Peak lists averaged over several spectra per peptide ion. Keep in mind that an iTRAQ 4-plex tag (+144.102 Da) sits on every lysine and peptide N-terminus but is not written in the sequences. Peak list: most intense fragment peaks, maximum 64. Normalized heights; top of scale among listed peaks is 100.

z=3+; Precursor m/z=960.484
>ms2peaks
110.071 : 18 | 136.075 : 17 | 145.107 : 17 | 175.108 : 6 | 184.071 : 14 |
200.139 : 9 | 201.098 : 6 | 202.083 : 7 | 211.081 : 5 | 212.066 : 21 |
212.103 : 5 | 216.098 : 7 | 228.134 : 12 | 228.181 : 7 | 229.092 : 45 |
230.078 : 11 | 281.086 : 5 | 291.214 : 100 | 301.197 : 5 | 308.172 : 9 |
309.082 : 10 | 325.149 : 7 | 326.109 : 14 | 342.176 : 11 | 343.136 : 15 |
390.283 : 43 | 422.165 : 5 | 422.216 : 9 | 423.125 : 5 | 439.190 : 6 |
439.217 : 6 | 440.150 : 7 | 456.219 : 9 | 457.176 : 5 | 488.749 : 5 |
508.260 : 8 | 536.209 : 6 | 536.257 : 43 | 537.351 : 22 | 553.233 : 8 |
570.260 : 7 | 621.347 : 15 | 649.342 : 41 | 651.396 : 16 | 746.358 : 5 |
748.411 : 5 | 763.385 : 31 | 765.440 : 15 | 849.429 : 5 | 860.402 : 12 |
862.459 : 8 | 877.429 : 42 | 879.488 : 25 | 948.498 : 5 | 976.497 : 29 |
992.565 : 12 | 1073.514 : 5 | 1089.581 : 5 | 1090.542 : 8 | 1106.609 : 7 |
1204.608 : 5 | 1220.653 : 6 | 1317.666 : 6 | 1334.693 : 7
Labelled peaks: 291.214 (y1 +K); 390.283 (y2 +V); 537.351 (y3 +F); 651.396 (y4 +N); 765.440 (y5 +N); 879.488 (y6 +N); 992.565 (y7 +L); 1106.609 (y8 +N); 1220.653 (y9 +N); 1334.693 (y10 +N); 308.172 (b1 +Y); 422.216 (b2 +N); 536.257 (b3 +N); 649.342 (b4 +L); 763.385 (b5 +N); 877.429 (b6 +N); 976.497 (b7 +V); 1090.542 (b8 +N); 748.411 (y5-NH3); 862.459 (y6-NH3); 1089.581 (y8-NH3); 1317.666 (y10-NH3); 746.358 (b5-NH3); 860.402 (b6-NH3); 1073.514 (b8-NH3); 508.260 (a3); 621.347 (a4); 849.429 (a6); 948.498 (a7); 200.139 (internal-NL-CO); 201.098 (internal-NN-CO); 228.134 (internal-NL); 229.092 (internal-NN); 342.176 (internal-NNL); 343.136 (internal-NNN); 456.219 (internal-NNLN); 457.176 (internal-NNNN); 136.075 (imm. Y); 145.107 (cleaved tag)
Sequence: YNNLNNVNNNNLNNNLNNNFVK
Conf.: 99%
Mods: only the fixed ones
Chemical formula: C116[13C]6H191N39[15N]2O40
Intensity explained: 78%
Cleavages seen: 18 of 21

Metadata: Origin (species): Plasmodium falciparum. MS2 fragmentation method: HCD.